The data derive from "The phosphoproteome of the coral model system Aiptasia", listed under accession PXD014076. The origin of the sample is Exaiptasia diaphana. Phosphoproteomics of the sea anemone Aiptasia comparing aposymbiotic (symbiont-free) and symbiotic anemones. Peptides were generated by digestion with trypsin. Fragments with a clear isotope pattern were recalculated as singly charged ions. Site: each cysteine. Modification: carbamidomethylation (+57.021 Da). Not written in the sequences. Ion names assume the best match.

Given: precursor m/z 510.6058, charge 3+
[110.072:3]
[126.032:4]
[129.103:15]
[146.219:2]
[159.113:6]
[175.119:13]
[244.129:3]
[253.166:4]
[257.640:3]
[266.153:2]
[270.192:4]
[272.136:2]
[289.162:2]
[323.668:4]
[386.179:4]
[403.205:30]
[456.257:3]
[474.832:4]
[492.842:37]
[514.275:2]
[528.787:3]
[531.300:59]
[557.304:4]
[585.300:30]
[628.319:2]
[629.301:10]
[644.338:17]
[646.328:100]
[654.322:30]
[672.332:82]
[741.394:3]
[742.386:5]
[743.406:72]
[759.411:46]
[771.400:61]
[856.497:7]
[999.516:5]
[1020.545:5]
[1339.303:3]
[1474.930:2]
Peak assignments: 646.328 y5 | 672.332 b6 | 743.406 a7 | 771.400 b7 | 531.300 y4 | 759.411 y6 | 403.205 y3 | 654.322 b6-H2O | 585.300 b5 | 644.338 a6 | 175.119 y1 | 629.301 y5-NH3 | 999.516 b9 | 742.386 y6-NH3 | 253.166 b2-NH3 | 386.179 y3-NH3 | 270.192 b2 | 557.304 a5 | 323.668 y5^2+ | 456.257 b4 | 244.129 internal DK | 741.394 y6-H2O | 257.640 y4-NH3^2+ | 272.136 y2-NH3 | 514.275 y4-NH3 | 289.162 y2 | 266.153 y4^2+ | 628.319 y5-H2O
Suggested sequence: IREGESVIDKNNR - 0.99
Molecular formula: C62H108N22O23 | Theoretical neutral mass: 1528.7958 Da | Mass error: -0.1 ppm | Intensity explained: 87% | Cleavages seen: 10 of 12 | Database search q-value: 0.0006 | Protein match: Uncharacterized protein (A0A913XQA7) | Taxon: Exaiptasia diaphana | Order not shown by the fragments: I1-R2, E3-G4